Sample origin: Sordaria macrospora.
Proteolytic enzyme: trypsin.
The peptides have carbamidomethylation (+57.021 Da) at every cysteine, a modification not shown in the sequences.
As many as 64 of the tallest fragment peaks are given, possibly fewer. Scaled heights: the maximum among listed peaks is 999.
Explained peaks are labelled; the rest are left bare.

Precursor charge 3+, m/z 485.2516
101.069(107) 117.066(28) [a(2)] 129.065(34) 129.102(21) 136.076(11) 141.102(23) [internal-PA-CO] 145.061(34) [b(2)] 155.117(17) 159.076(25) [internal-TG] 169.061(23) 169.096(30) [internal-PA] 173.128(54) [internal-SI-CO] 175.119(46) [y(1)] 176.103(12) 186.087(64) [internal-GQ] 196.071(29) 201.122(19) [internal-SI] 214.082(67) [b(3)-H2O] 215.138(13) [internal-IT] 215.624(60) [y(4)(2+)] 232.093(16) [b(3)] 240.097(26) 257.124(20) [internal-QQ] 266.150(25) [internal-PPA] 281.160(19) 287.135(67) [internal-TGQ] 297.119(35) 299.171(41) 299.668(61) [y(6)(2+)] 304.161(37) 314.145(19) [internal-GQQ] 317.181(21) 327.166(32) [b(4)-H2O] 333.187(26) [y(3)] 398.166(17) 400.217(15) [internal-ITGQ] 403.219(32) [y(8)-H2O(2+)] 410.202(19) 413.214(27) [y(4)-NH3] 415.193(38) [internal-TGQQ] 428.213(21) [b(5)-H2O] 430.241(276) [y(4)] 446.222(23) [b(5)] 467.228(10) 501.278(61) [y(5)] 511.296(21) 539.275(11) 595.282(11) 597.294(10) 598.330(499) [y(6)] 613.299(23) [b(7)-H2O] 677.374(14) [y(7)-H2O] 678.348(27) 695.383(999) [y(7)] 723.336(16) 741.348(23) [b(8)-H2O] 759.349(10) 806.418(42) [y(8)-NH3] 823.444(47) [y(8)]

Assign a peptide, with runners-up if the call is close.
GSSITGQQPPAPASR
Posterior probability: 99%

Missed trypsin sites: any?
Count: 0.

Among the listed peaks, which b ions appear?
b2, b3 and b5.